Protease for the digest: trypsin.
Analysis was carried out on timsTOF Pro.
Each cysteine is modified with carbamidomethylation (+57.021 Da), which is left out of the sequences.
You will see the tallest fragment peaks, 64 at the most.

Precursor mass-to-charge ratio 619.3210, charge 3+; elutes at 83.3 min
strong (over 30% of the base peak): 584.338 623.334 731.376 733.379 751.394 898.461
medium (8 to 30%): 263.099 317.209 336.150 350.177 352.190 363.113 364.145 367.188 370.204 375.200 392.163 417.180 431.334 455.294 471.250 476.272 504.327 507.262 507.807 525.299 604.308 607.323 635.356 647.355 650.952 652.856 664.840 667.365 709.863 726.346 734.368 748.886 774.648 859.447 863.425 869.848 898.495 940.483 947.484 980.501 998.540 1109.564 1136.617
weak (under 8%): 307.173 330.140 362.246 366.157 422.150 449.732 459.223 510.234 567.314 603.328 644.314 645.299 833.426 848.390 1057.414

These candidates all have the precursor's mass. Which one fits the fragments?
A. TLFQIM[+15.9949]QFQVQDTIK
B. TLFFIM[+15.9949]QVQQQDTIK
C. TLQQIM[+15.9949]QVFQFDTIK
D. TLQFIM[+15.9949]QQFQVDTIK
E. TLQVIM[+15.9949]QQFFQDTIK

C = TLQQIM[+15.9949]QVFQFDTIK. Looking at matched b and y ions, we get 1 for A, 1 for B, 9 for C, 1 for D and 4 for E.

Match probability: 99%
What each peak is: 263.099 -> int(FD) | 367.188 -> y6-H2O++ | 370.204 -> int(LQQ) | 375.200 -> int(QVF) | 449.732 -> y7++ | 471.250 -> b4 | 476.272 -> y4 | 567.314 -> b5-NH3 | 584.338 -> b5 | 623.334 -> y5 | 731.376 -> b6 | 733.379 -> y6-H2O | 734.368 -> y6-NH3 | 748.886 -> y12-NH3++ | 751.394 -> y6 | 859.447 -> b7 | 898.461 -> y7 | 940.483 -> b8-H2O | 980.501 -> y8-NH3